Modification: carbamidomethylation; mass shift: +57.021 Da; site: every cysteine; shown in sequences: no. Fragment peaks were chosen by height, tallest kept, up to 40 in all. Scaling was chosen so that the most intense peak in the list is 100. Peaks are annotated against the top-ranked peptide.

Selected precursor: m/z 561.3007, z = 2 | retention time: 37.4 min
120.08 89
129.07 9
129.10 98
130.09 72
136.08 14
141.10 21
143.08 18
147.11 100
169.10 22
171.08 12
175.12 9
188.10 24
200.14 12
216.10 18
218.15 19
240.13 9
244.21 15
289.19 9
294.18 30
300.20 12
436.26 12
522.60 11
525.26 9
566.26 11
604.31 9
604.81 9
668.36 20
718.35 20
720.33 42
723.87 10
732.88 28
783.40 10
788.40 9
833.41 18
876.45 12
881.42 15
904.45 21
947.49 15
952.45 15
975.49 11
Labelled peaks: 147.11 y(1)+ +K; 218.15 y(2)+ +A; 289.19 y(3)+ +A; 720.33 b(6)+; 833.41 b(7)+ +I; 904.45 b(8)+ +A; 975.49 b(9)+ +A; 129.10 y(1)-H2O+; 130.09 y(1)-NH3+; 200.14 y(2)-H2O+; 947.49 y(9)-H2O+; 876.45 a(8)+; 136.08 immonium Y
Candidates:
- RYDVGEIAAK (strong)
Mods: none | Chemical formula: C49H80N14O16 | Monoisotopic mass: 1120.5877 Da | Mass error: -0.7 ppm | Matched intensity: 48% | Bond coverage: 4 of 9 | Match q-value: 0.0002 | Organism: Entamoeba histolytica | Precursor neutral mass: 1120.587 Da | Order not shown by the fragments: R1-E6

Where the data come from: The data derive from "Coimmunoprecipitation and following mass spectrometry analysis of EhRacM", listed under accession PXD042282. Source species: Entamoeba histolytica HM-1:IMSS. Recorded for this sample: strain: HM-1:IMSS; material: trophozoites; genotype: HA-EhRacM overexpression; treatment: DSP crosslinking; medium: BIS medium; extract: anti-HA co-immunoprecipitation eluate. For digestion, trypsin was used. Mass spectrometer: Orbitrap Fusion Lumos.